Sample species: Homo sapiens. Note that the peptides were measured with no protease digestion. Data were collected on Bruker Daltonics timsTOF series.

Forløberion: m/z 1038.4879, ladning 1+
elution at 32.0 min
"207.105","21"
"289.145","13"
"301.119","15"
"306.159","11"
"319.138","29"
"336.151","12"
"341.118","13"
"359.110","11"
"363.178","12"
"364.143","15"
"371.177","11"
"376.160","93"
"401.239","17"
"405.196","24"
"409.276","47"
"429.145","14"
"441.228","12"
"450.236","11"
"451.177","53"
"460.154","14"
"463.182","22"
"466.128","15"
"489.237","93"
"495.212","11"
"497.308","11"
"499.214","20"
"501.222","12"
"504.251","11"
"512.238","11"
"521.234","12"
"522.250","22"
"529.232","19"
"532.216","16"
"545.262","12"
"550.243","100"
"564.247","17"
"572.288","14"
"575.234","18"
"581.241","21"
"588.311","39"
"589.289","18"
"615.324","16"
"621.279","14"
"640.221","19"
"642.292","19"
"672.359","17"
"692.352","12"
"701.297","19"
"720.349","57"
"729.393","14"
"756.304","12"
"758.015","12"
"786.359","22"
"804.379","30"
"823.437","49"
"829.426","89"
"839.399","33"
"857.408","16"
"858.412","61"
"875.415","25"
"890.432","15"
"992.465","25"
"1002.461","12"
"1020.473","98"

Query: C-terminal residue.
Tyrosine, Y.

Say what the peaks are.
319.138: y2+ +HY | 376.160: y3+ +G | 489.237: y4+ +I | 588.311: y5+ +V | 804.379: y7+ +TD | 336.151: b3+ +SFT | 451.177: b4+ +D | 550.243: b5+ +V | 720.349: b7+ +IG | 857.408: b8+ +H | 786.359: y7-H2O+ | 839.399: b8-H2O+ | 522.250: a5+ | 692.352: a7+ | 1020.473: parent-H2O+ | 364.143: int(FTD)

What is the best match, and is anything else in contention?
SFTDVIGHY
Est. probability: 0.99

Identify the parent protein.
Mitochondrial ubiquitin ligase activator of NFKB 1 (MUL1, Q969V5), residues 165 to 173.